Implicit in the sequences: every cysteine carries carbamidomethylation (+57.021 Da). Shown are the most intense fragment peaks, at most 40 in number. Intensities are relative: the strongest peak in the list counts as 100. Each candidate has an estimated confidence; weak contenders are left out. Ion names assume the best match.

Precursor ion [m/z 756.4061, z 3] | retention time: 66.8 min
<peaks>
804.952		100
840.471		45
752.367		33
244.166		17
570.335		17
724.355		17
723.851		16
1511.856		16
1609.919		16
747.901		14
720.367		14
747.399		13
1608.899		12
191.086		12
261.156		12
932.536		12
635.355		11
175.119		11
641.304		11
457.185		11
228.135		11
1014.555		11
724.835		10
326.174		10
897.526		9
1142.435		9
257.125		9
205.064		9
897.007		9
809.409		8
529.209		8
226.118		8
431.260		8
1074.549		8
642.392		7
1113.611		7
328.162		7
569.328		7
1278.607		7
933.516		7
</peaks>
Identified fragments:
| m/z | ion |
|---|---|
| 175.119 | y1 |
| 642.392 | y5 |
| 1014.555 | y8 |
| 1113.611 | y9 |
| 1511.856 | y13 |
| 1608.899 | y14 |
| 804.952 | y14^2+ |
| 840.471 | y15^2+ |
| 897.007 | y16^2+ |
| 932.536 | y17^2+ |
| 747.901 | y13-NH3^2+ |
| 457.185 | b6-H2O |
| 641.304 | b8-H2O |
| 747.399 | b16-NH3^2+ |
| 191.086 | a2 |
| 257.125 | int. GGAA |
Call: SMGGAAIAPPTSLVEKDKELPR
Certainty: fairly confident, 90%
Next best: none close
Modifications: none; Molecular formula: C98H167N27O32S; Calculated mass: 2266.1991 Da; Share of listed intensity explained: 52%; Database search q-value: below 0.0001; Protein match: Splicing factor 45 (RBM17, Q96I25); Location: 169-190

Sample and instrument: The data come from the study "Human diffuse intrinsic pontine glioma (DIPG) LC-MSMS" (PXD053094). Organism(s): Homo sapiens. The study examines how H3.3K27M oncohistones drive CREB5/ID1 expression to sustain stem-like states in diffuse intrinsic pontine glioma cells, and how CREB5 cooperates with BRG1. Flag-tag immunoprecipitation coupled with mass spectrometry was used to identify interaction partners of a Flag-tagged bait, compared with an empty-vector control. Experimental condition: material: anti-Flag immunoprecipitate from whole-cell lysate; extract: Flag affinity pull-down, SDS-PAGE gel bands. The protein sample was treated with trypsin for digestion. Spectra were acquired by HCD fragmentation; the instrument was Q Exactive HF.